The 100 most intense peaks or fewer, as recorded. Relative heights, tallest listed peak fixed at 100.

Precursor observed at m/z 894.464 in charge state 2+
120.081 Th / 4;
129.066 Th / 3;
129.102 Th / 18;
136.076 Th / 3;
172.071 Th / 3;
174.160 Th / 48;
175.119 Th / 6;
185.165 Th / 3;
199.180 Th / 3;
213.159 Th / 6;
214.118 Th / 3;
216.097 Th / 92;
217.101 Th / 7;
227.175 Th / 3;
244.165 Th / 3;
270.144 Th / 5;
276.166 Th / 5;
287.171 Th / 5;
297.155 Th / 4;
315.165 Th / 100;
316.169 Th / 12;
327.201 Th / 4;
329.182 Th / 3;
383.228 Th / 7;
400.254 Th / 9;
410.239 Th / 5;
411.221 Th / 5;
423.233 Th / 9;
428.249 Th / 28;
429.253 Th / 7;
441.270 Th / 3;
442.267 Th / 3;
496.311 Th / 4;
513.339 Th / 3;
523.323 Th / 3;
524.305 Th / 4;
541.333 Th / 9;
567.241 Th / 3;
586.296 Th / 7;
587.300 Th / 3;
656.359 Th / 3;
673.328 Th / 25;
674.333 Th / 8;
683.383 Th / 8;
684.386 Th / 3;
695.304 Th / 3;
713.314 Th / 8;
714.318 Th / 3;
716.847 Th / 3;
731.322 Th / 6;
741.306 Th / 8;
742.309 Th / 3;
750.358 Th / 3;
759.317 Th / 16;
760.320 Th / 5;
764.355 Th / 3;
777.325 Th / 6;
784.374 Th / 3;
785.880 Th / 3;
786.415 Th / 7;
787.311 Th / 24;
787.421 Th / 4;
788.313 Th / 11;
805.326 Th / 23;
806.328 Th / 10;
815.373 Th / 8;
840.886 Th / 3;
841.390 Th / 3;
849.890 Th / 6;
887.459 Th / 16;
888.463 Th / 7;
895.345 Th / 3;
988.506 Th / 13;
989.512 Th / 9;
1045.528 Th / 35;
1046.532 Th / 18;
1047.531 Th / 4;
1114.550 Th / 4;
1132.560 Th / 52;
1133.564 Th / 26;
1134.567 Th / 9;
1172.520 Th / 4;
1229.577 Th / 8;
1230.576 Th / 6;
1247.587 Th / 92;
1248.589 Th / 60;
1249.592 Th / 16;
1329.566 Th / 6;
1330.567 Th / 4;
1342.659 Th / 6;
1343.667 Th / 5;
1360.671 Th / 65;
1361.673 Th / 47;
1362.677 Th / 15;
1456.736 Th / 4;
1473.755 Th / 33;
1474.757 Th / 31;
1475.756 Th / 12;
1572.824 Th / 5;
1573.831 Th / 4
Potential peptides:
1. TNVLLDSGTTISYFTR (0.99)
Modifications: none | Chemical formula: C79H126N20O27 | Calculated mass: 1786.9101 Da | Matched intensity: 78% | Backbone bonds with an ion: 14 of 15 | Protein match: Secreted aspartic protease 5 (SAP5, P43094) | Residues: 289-304 | Organism: Candida albicans
Peak labels:
m/z 120.08: imm. F
m/z 136.08: imm. Y
m/z 175.12: y1
m/z 185.17: int. VL-CO
m/z 199.18: int. LL-CO
m/z 213.16: int. VL
m/z 214.12: int. NV
m/z 216.10: b2
m/z 217.10: b2 iso1
m/z 227.18: int. LL
m/z 276.17: y2
m/z 287.17: a3
m/z 297.16: b3-H2O
m/z 315.17: b3
m/z 316.17: b3 iso1
m/z 327.20: int. NVL
m/z 400.25: a4
m/z 410.24: b4-H2O
m/z 411.22: b4-NH3
m/z 423.23: y3
m/z 428.25: b4
m/z 429.25: b4 iso1
m/z 441.27: int. VLLD
m/z 513.34: a5
m/z 523.32: b5-H2O
m/z 524.31: b5-NH3
m/z 541.33: b5
m/z 586.30: y4
m/z 587.30: y4 iso1
m/z 656.36: b6
m/z 673.33: y5
m/z 674.33: y5 iso1
m/z 786.42: y6
m/z 787.42: y6 iso1
m/z 887.46: y7
m/z 888.46: y7 iso1
m/z 988.51: y8
m/z 989.51: y8 iso1
m/z 1045.53: y9
m/z 1046.53: y9 iso1
m/z 1047.53: y9 iso2
m/z 1114.55: y10-H2O
m/z 1132.56: y10
m/z 1133.56: y10 iso1
m/z 1134.57: y10 iso2
m/z 1229.58: y11-H2O
m/z 1230.58: y11-H2O iso1
m/z 1247.59: y11
m/z 1248.59: y11 iso1
m/z 1249.59: y11 iso2
m/z 1342.66: y12-H2O
m/z 1343.67: y12-H2O iso1
m/z 1360.67: y12
m/z 1361.67: y12 iso1
m/z 1362.68: y12 iso2
m/z 1456.74: y13-NH3
m/z 1473.76: y13
m/z 1474.76: y13 iso1
m/z 1475.76: y13 iso2
m/z 1572.82: y14
m/z 1573.83: y14 iso1

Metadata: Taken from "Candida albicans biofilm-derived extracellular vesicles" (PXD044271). Derived from Candida albicans. Sample conditions: strain: SC5314; material: biofilm-derived extracellular vesicles; medium: RPMI 1640 with HEPES; time: 48 h biofilm growth. The protease used was trypsin. Which instrument? Q Exactive HF.